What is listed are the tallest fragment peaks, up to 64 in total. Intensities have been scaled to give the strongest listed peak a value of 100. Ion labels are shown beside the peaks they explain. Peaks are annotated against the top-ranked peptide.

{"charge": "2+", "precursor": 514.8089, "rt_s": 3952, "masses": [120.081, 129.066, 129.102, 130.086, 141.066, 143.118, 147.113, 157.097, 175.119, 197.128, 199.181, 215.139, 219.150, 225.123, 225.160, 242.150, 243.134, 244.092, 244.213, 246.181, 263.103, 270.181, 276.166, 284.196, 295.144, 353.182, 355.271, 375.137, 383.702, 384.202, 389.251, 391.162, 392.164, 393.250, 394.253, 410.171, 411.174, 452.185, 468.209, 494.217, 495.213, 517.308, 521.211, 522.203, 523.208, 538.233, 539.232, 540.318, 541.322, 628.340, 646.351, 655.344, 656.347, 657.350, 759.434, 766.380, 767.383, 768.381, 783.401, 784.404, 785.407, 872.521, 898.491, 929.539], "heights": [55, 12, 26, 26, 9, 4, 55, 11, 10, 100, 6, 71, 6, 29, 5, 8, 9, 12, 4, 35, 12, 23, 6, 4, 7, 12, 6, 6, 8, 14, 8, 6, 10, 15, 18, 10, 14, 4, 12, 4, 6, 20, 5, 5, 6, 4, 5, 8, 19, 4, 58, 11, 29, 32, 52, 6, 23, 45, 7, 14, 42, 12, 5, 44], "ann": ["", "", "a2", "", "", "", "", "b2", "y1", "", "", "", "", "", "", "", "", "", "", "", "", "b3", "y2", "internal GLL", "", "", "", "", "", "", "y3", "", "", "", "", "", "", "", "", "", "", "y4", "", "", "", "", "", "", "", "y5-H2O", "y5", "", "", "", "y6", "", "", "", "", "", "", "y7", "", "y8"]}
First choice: VGLLEQLTR, probability 99%
Mods: none; Chemical formula: C45H81N13O14; Precursor error: +0.6 ppm; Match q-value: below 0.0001; Protein's organism: Entamoeba histolytica; Order not shown by the fragments: none
Looks chimeric with: ELQDFFVK (2+), giving y1 147.113, b2 243.134, y2 246.181, y3 393.250, y4 540.318, y5 655.344, y6 783.401

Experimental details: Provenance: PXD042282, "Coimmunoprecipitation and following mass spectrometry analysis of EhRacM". Species sampled: Entamoeba histolytica HM-1:IMSS. Sample details: strain: HM-1:IMSS; material: trophozoites; genotype: HA-EhRacM overexpression; treatment: DSP crosslinking; medium: BIS medium; extract: anti-HA co-immunoprecipitation eluate. Protease used: trypsin. Which instrument? Orbitrap Fusion Lumos.